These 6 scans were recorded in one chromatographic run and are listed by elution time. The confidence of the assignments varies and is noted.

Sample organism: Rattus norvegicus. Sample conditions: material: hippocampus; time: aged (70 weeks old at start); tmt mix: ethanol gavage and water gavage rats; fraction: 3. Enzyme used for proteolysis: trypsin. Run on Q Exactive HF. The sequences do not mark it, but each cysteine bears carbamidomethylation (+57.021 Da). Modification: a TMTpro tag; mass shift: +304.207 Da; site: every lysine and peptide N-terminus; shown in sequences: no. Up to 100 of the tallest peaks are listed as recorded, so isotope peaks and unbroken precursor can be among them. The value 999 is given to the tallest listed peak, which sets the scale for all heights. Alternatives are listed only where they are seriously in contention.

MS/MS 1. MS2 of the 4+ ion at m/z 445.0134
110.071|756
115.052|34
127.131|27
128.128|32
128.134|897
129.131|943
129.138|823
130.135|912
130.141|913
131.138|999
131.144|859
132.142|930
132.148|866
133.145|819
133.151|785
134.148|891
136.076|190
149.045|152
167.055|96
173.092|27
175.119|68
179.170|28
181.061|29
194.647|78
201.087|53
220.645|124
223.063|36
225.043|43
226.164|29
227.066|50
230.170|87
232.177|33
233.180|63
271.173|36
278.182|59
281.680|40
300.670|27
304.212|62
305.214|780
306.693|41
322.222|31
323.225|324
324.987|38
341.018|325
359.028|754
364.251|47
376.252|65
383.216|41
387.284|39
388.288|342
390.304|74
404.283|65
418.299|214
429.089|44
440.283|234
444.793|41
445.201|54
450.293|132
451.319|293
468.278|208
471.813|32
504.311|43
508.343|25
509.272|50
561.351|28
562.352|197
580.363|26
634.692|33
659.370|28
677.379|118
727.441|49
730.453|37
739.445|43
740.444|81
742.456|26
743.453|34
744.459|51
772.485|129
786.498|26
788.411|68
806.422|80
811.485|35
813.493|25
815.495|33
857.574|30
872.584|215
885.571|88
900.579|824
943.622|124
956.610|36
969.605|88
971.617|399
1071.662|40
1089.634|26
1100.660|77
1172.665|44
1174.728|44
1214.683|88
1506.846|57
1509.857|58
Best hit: YKAED[Dehydrated]EK
Chance of being right: 0.70
Could also be: YKAEDE[Dehydrated]K (confidence 0.15)
The peaks do not settle the modification site.
Identified fragments (first sequence):
451.319,y1
226.164,y1^2
580.363,y2
677.379,y3
806.422,y4
468.278,b1
900.579,b2
971.617,b3
1100.660,b4
562.352,y2-H2O
281.680,y2-H2O^2
659.370,y3-H2O
788.411,y4-H2O
440.283,a1
872.584,a2
943.622,a3
136.076,immonium Y
305.214,tag ion
127.131,reporter ion
128.128,reporter ion
128.134,reporter ion
129.131,reporter ion
129.138,reporter ion
130.135,reporter ion
130.141,reporter ion
131.138,reporter ion
131.144,reporter ion
132.142,reporter ion
132.148,reporter ion
133.145,reporter ion
133.151,reporter ion
134.148,reporter ion

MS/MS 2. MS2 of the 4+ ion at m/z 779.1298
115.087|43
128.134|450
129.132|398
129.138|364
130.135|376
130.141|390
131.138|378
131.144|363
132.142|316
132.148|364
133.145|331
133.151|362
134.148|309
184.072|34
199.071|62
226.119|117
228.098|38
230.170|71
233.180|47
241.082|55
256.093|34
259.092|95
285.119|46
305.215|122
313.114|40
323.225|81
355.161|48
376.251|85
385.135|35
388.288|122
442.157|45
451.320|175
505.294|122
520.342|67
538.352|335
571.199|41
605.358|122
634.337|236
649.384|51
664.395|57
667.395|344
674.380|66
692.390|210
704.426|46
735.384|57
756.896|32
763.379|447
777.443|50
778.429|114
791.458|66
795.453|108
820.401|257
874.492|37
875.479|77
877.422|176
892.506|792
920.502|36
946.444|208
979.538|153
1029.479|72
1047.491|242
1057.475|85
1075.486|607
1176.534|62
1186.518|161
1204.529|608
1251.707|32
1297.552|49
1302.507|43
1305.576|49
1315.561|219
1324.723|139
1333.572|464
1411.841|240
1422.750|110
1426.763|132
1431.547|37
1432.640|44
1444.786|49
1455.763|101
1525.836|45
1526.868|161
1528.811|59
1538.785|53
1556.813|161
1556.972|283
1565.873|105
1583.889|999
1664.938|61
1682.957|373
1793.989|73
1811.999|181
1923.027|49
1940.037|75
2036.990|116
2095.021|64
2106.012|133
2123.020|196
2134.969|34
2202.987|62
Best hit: AEEEGGS[Phospho]EEEVGDKSPQESK
Chance of being right: 0.99
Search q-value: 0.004
Residues whose order the peaks leave open: S7-E9
Identified fragments:
451.320,y1
538.352,y2
667.395,y3
795.453,y4
892.506,y5
979.538,y6
1411.841,y7
1526.868,y8
1583.889,y9
1682.957,y10
1811.999,y11
376.251,b1
505.294,b2
634.337,b3
763.379,b4
820.401,b5
877.422,b6
1302.507,b9
1431.547,b10
2134.969,b14
520.342,y2-H2O
649.384,y3-H2O
777.443,y4-H2O
874.492,y5-H2O
875.479,y5-NH3
1565.873,y9-H2O
1664.938,y10-H2O
1793.989,y11-H2O
1923.027,y12-H2O
946.444,b7-H3PO4
1075.486,b8-H3PO4
1204.529,b9-H3PO4
1333.572,b10-H3PO4
1432.640,b11-H3PO4
2036.990,b14-H3PO4
735.384,a4
226.119,internal PQ
241.082,internal EE-H2O
259.092,internal EE
355.161,internal PQE
605.358,internal GDK
692.390,internal GDKS
704.426,internal VGDK
305.215,tag ion
128.134,reporter ion
129.132,reporter ion
129.138,reporter ion
130.135,reporter ion
130.141,reporter ion
131.138,reporter ion
131.144,reporter ion
132.142,reporter ion
132.148,reporter ion
133.145,reporter ion
133.151,reporter ion
134.148,reporter ion

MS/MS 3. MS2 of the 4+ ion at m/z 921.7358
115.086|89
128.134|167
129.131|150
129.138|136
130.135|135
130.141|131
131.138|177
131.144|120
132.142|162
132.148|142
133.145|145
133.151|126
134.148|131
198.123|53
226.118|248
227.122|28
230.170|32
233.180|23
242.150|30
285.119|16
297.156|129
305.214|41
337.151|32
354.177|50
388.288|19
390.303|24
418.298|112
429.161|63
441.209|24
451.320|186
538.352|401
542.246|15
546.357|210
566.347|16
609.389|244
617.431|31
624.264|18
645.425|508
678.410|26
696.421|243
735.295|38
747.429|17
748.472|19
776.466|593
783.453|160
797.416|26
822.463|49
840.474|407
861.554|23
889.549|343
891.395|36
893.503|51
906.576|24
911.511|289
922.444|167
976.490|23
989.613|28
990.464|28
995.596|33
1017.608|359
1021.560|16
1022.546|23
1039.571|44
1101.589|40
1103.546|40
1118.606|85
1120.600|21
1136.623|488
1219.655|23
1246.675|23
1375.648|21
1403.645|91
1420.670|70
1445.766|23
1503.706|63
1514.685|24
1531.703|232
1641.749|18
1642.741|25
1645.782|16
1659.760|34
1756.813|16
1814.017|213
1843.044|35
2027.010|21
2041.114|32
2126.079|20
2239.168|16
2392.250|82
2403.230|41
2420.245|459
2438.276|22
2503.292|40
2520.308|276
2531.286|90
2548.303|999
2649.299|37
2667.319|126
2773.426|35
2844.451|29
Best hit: LQVMIQPSEDIVRPEN[Ammonia-loss]GPEQPQAGSSASK
Chance of being right: 0.60
Could also be: LQVMIQPSEDIVRPENGPEQ[Ammonia-loss]PQAGSSASK (confidence 0.05); something else (confidence 0.35)
The peaks do not settle the modification site.
Identified fragments (first sequence):
451.320,y1
538.352,y2
609.389,y3
696.421,y4
783.453,y5
840.474,y6
911.511,y7
1039.571,y8
1136.623,y9
2027.010,y17
2126.079,y18
2239.168,y19
2667.319,y23
418.298,b1
546.357,b2
645.425,b3
776.466,b4
889.549,b5
1017.608,b6
1445.766,b10
1814.017,b13
2420.245,b19
2548.303,b20
2773.426,b22
2844.451,b23
678.410,y4-H2O
822.463,y6-H2O
893.503,y7-H2O
1021.560,y8-H2O
1022.546,y8-NH3
1118.606,y9-H2O
1246.675,y10-H2O
2649.299,y23-H2O
2403.230,b19-NH3
2531.286,b20-NH3
390.303,a1
617.431,a3
748.472,a4
861.554,a5
989.613,a6
2392.250,a19
2520.308,a20
198.123,internal QP-CO
226.118,internal QP
242.150,internal IQ
297.156,internal PQA
354.177,internal QPQ
429.161,internal PSED
441.209,internal PQAGS
542.246,internal PSEDI
305.214,tag ion
128.134,reporter ion
129.131,reporter ion
129.138,reporter ion
130.135,reporter ion
130.141,reporter ion
131.138,reporter ion
131.144,reporter ion
132.142,reporter ion
132.148,reporter ion
133.145,reporter ion
133.151,reporter ion
134.148,reporter ion
227.122,internal QP 13C

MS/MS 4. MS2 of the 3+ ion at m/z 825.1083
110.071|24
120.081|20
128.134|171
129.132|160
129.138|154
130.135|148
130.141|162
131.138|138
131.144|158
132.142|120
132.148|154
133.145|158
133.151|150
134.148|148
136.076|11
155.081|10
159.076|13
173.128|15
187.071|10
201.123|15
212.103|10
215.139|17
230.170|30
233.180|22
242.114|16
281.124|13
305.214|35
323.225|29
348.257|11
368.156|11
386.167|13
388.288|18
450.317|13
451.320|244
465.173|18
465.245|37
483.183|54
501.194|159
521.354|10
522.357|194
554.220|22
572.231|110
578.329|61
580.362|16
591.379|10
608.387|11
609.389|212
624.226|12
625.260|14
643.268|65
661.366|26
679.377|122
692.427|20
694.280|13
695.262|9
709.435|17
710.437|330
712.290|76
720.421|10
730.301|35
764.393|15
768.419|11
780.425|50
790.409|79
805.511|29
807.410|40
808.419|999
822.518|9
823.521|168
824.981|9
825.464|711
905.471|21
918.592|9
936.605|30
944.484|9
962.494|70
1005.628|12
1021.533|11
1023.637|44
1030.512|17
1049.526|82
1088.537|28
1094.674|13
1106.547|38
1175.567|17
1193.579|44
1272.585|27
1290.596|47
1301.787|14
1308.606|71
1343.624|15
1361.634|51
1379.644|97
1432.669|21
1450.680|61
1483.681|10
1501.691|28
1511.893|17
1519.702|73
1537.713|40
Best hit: CLTEPGSGSDAASLLTSAK
Chance of being right: 0.99
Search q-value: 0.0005
Termini: one end was not made by the enzyme
Residues whose order the peaks leave open: none
Identified fragments:
451.320,y1
522.357,y2
609.389,y3
710.437,y4
936.605,y6
1023.637,y7
1094.674,y8
465.245,b1
578.329,b2
679.377,b3
808.419,b4
905.471,b5
962.494,b6
1049.526,b7
1106.547,b8
1193.579,b9
1308.606,b10
1379.644,b11
1450.680,b12
1537.713,b13
591.379,y3-H2O
692.427,y4-H2O
805.511,y5-H2O
918.592,y6-H2O
1005.628,y7-H2O
661.366,b3-H2O
790.409,b4-H2O
944.484,b6-H2O
1088.537,b8-H2O
1175.567,b9-H2O
1290.596,b10-H2O
1361.634,b11-H2O
1432.669,b12-H2O
1519.702,b13-H2O
780.425,a4
1021.533,a7
155.081,internal PG
159.076,internal AS
173.128,internal SL-CO
187.071,internal DA
201.123,internal SL
215.139,internal LT
242.114,internal PGS
386.167,internal PGSGS
501.194,internal PGSGSD
305.214,tag ion
128.134,reporter ion
129.132,reporter ion
129.138,reporter ion
130.135,reporter ion
130.141,reporter ion
131.138,reporter ion
131.144,reporter ion
132.142,reporter ion
132.148,reporter ion
133.145,reporter ion
133.151,reporter ion
134.148,reporter ion

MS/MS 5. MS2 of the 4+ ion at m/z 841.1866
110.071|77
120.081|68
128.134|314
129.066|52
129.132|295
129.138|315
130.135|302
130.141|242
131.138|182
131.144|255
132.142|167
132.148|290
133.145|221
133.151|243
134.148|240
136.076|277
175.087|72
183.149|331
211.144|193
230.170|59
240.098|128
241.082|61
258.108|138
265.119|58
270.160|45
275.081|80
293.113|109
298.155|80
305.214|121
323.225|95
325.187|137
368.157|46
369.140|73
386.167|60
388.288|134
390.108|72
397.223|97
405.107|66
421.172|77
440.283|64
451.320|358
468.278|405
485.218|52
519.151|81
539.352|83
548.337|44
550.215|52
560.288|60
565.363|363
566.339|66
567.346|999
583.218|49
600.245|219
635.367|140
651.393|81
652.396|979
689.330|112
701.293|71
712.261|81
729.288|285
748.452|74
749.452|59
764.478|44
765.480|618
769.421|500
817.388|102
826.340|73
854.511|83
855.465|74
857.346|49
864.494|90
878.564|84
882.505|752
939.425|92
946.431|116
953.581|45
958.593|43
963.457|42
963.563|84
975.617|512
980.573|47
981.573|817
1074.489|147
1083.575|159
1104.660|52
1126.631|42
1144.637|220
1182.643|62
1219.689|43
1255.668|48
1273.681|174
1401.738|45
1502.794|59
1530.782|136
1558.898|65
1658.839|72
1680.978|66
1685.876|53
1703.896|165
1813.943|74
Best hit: YVW[Oxidation]LVYEQEQPLNCDEPILSNK
Chance of being right: 0.90
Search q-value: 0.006
Residues whose order the peaks leave open: P11-C14
Identified fragments:
451.320,y1
565.363,y2
652.396,y3
765.480,y4
878.564,y5
975.617,y6
1104.660,y7
1219.689,y8
1703.896,y12
468.278,b1
567.346,b2
769.421,b3
882.505,b4
981.573,b5
1144.637,b6
1273.681,b7
1401.738,b8
1530.782,b9
1658.839,b10
548.337,y2-NH3
635.367,y3-NH3
748.452,y4-NH3
958.593,y6-NH3
1685.876,y12-H2O
1813.943,y13-H2O
864.494,b4-H2O
963.563,b5-H2O
1126.631,b6-H2O
1255.668,b7-H2O
440.283,a1
539.352,a2
854.511,a4
953.581,a5
1502.794,a9
183.149,internal PL-CO
211.144,internal PL
240.098,internal EQ-H2O
258.108,internal EQ
265.119,internal YE-CO
275.081,internal NC
293.113,internal YE
325.187,internal PLN
368.157,internal QEQ-H2O
386.167,internal QEQ
390.108,internal NCD
405.107,internal CDE
421.172,internal YEQ
485.218,internal PLNC
519.151,internal NCDE
550.215,internal YEQE
600.245,internal PLNCD
729.288,internal PLNCDE
136.076,immonium Y
305.214,tag ion
128.134,reporter ion
129.132,reporter ion
129.138,reporter ion
130.135,reporter ion
130.141,reporter ion
131.138,reporter ion
131.144,reporter ion
132.142,reporter ion
132.148,reporter ion
133.145,reporter ion
133.151,reporter ion
134.148,reporter ion
749.452,y4-NH3 13C

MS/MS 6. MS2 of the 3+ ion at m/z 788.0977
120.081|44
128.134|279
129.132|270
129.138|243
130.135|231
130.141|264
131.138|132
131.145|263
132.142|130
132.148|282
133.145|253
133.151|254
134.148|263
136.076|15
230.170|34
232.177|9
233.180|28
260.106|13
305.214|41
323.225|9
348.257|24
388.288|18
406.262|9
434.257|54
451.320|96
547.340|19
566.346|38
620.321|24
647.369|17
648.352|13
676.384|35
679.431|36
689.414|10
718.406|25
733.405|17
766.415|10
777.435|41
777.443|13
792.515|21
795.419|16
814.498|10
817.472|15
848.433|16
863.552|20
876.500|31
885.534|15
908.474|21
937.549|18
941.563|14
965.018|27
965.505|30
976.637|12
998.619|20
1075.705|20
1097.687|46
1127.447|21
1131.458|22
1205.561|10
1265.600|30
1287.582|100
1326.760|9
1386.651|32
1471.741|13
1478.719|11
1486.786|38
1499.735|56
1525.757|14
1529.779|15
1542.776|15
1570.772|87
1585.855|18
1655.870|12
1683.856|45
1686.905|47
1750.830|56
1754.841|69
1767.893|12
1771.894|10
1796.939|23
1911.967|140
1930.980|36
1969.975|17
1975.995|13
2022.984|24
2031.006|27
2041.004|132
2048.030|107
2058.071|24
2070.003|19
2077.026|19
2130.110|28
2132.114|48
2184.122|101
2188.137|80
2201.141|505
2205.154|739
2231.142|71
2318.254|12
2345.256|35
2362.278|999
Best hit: ELETVCNDVLALLDK with a sodium ion in place of a proton (+21.982 Da) (unlocalised)
Chance of being right: 0.90
Identified fragments:
451.320,y1
566.346,y2
679.431,y3
792.515,y4
863.552,y5
976.637,y6
1075.705,y7
1326.760,y9
1486.786,y10
1585.855,y11
1686.905,y12
908.474,y13^2
965.018,y14^2
434.257,b1
547.340,b2
676.384,b3
777.435,b4
876.500,b5
1287.582,b8
1386.651,b9
1499.735,b10
1570.772,b11
1683.856,b12
1796.939,b13
1911.967,b14
406.262,a1
1471.741,a10
1542.776,a11
1655.870,a12
2362.278,precursor
305.214,tag ion
128.134,reporter ion
129.132,reporter ion
129.138,reporter ion
130.135,reporter ion
130.141,reporter ion
131.138,reporter ion
131.145,reporter ion
132.142,reporter ion
132.148,reporter ion
133.145,reporter ion
133.151,reporter ion
134.148,reporter ion